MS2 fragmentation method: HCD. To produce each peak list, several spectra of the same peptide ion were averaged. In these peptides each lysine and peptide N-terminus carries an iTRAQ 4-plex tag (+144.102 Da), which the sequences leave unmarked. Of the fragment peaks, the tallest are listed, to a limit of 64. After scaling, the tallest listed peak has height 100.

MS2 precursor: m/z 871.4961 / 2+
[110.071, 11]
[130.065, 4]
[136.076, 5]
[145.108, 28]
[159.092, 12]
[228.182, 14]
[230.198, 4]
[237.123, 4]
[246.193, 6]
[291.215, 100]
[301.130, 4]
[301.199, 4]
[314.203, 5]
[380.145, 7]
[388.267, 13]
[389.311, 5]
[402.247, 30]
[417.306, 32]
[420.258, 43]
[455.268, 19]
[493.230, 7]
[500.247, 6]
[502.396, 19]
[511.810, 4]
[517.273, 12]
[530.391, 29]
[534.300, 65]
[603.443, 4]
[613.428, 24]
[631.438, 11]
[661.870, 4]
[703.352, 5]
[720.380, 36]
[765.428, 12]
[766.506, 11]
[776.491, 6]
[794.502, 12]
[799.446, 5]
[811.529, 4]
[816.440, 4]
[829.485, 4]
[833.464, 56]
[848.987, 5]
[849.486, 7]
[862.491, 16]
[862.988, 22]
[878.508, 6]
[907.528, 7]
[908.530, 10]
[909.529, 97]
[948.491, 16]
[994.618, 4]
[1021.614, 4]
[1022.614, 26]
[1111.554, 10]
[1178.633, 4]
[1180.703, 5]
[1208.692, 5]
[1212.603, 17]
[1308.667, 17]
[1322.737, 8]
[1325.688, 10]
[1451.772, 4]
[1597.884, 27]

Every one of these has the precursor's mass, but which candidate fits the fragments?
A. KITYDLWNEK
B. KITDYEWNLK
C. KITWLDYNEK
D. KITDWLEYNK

Option A.

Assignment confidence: 0.99
Peak identities: y1 +K (291.215) | y2 +E (420.258) | y3 +N (534.300) | y4 +W (720.380) | y5 +L (833.464) | y6 +D (948.491) | y7 +Y (1111.554) | y8 +T (1212.603) | y9 +I (1325.688) | b1 +K (417.306) | b2 +I (530.391) | b3 +T (631.438) | b4 +Y (794.502) | b5 +D (909.529) | b5++ (455.268) | b6 +L (1022.614) | b6++ (511.810) | b7 +W (1208.692) | b8 +N (1322.737) | b8++ (661.870) | b9 +E (1451.772) | y2-H2O (402.247) | y3-NH3 (517.273) | y4-NH3 (703.352) | y5-NH3 (816.440) | y9-NH3 (1308.667) | b3-H2O (613.428) | b4-H2O (776.491) | a1 (389.311) | a2 (502.396) | a3 (603.443) | a4 (766.506) | a6 (994.618) | a7 (1180.703) | precursor-H2O++ (862.491) | precursor-NH3++ (862.988) | int(WN) (301.130) | int(TYD) (380.145) | int(ITYD) (493.230) | immonium Y (136.076) | immonium W (159.092) | cleaved tag (145.108)